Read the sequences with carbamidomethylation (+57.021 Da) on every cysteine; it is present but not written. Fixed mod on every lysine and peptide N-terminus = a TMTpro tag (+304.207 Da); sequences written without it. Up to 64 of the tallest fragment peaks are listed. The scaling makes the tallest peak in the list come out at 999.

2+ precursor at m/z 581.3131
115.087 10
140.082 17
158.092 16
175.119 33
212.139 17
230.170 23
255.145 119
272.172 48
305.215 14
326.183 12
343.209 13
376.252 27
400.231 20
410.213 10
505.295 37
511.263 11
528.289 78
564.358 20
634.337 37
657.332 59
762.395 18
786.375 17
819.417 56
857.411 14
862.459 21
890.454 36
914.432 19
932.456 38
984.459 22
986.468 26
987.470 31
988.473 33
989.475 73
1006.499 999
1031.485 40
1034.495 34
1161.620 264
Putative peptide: AEEQGAPR (prob. 0.99)
Mods: only the fixed ones; Monoisotopic mass: 1160.6110 Da; Mass error: +0.5 ppm; Bond coverage: 7 of 7; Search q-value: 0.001; Protein's organism: Mus musculus
Identified fragments:
115.087 10 unknown
140.082 17 unknown
158.092 16 y1-NH3
175.119 33 y1
212.139 17 unknown
230.170 23 unknown
255.145 119 y2-NH3
272.172 48 y2
305.215 14 tag ion
326.183 12 y3-NH3
343.209 13 y3
376.252 27 b1
400.231 20 y4
410.213 10 unknown
505.295 37 b2
511.263 11 y5-NH3
528.289 78 y5
564.358 20 unknown
634.337 37 b3
657.332 59 y6
762.395 18 b4
786.375 17 y7
819.417 56 b5
857.411 14 unknown
862.459 21 a6
890.454 36 b6
914.432 19 unknown
932.456 38 unknown
984.459 22 unknown
986.468 26 unknown
987.470 31 unknown
988.473 33 unknown
989.475 73 unknown
1006.499 999 unknown
1031.485 40 unknown
1034.495 34 unknown
1161.620 264 precursor

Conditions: The sample was sourced from Mus musculus. Experimental condition: material: chondrocytes; extract: total protein (unenriched); fraction: 07. Cleavage enzyme: trypsin. The instrument was Orbitrap Fusion Lumos.